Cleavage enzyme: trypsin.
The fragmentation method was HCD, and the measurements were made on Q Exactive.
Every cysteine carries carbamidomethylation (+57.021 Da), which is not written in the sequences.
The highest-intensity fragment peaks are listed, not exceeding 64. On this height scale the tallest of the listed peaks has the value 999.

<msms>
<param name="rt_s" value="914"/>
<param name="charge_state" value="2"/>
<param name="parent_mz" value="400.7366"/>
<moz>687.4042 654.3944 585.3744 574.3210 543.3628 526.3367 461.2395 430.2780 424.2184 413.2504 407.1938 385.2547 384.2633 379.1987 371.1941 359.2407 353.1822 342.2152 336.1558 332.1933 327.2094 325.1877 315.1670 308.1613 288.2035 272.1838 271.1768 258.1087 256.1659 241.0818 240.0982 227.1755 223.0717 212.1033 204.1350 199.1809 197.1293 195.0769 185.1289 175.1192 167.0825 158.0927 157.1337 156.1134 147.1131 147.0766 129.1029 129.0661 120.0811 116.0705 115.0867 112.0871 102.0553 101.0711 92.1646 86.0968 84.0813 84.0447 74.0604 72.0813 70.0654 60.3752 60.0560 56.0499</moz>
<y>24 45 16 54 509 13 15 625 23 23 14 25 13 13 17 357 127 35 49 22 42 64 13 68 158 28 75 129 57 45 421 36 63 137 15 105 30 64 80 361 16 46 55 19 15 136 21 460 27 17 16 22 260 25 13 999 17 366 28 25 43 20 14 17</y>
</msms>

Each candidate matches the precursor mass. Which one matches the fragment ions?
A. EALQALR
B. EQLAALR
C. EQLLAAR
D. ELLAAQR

Candidate B, EQLAALR. b and y ion matches: 3 for A, 8 for B, 6 for C and 1 for D.

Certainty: high, 99%
Interpreted peaks: 86.0968 [immonium L/I]; 430.2780 [y4]; 543.3628 [y5]; 240.0982 [b2-H2O]; 84.0447 [immonium E-H2O]; 175.1192 [y1]; 359.2407 [y3]; 102.0553 [a1]; 288.2035 [y2]; 258.1087 [b2]; 353.1822 [b3-H2O]; 185.1289 [LA internal]; 271.1768 [y2-NH3]; 256.1659 [LAA internal]; 157.1337 [LA-CO internal]; 158.0927 [y1-NH3]; 654.3944 [y6-NH3]; 241.0818 [b2-NH3]; 342.2152 [y3-NH3]; 272.1838 [y5 2+]; 101.0711 [immonium Q]; 424.2184 [b4-H2O]; 413.2504 [y4-NH3]; 112.0871 [immonium R-NH3]; 371.1941 [b3]; 526.3367 [y5-NH3]